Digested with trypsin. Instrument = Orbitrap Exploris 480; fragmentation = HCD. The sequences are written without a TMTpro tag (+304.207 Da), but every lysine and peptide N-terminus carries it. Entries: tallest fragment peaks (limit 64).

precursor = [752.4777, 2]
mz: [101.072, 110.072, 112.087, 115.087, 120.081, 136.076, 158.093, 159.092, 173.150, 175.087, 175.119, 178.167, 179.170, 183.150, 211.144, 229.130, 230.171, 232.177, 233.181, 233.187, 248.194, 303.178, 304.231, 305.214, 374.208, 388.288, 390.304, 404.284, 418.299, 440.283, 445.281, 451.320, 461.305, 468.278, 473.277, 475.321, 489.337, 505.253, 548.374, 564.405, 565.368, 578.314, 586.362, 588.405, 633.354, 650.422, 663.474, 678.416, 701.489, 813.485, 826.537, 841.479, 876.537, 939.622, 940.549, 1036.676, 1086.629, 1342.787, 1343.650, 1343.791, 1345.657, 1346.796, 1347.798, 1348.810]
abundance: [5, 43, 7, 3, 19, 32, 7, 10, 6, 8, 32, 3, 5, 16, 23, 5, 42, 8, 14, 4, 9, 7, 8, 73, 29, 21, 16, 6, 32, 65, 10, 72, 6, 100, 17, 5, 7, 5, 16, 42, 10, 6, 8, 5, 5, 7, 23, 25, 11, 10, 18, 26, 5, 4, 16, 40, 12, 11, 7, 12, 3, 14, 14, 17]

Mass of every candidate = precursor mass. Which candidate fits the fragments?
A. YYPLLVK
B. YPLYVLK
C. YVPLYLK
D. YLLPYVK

(B)

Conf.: 0.99
Marked peaks: y(1) = 451.32; y(2) = 564.41; y(3) = 663.47; y(4) = 826.54; y(5) = 939.62; y(6) = 1036.68; b(1) = 468.28; b(3) = 678.42; b(4) = 841.48; b(5) = 940.55; a(1) = 440.28; a(3) = 650.42; a(4) = 813.49; int PL-CO = 183.15; int PL = 211.14; int PLY = 374.21; int PLYV = 473.28; int PLYVL = 586.36; imm. Y = 136.08; cleaved tag = 305.21